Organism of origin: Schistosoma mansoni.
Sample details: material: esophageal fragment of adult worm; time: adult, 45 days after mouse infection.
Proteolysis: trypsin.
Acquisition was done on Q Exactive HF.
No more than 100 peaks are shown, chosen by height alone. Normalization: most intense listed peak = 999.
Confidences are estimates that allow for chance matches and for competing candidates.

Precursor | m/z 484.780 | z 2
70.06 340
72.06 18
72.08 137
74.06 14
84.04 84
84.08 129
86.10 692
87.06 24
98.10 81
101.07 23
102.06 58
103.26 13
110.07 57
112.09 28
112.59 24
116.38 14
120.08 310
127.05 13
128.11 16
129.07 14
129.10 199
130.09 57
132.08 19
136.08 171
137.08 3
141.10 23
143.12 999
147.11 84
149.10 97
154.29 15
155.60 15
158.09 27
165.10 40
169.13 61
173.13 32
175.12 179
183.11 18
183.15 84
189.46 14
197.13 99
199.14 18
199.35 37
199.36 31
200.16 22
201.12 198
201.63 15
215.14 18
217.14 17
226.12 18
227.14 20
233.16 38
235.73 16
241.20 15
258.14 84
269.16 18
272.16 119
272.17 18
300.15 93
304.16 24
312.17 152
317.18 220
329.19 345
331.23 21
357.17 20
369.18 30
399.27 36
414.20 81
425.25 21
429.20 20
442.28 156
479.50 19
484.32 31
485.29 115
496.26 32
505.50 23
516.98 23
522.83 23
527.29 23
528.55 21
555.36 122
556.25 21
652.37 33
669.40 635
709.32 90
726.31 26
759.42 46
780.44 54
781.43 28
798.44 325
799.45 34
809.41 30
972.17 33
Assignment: [Carbamidomethyl]-IENLLPGR
Assignment confidence: 85%
Competing matches: none
Calculated mass: 967.5451 Da
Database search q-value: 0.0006
Measured neutral mass: 967.545 Da
Residues the ladder does not order: P6-G7
Peaks accounted for: 175.12 [y1 +R]; 329.19 [y3 +PG]; 442.28 [y4 +L]; 555.36 [y5 +L]; 669.40 [y6 +N]; 798.44 [y7 +E]; 300.15 [b2 +[Carbamidomethyl]-IE]; 414.20 [b3 +N]; 527.29 [b4 +L]; 158.09 [y1-NH3]; 312.17 [y3-NH3]; 425.25 [y4-NH3]; 652.37 [y6-NH3]; 780.44 [y7-H2O]; 143.12 [a1]; 272.16 [a2]; 357.17 [internal ENL]; 70.06 [immonium P]; 84.04 [immonium E-H2O]; 86.10 [immonium L/I]; 87.06 [immonium N]; 102.06 [immonium E]; 112.09 [immonium R-NH3]; 799.45 [y7 isotope]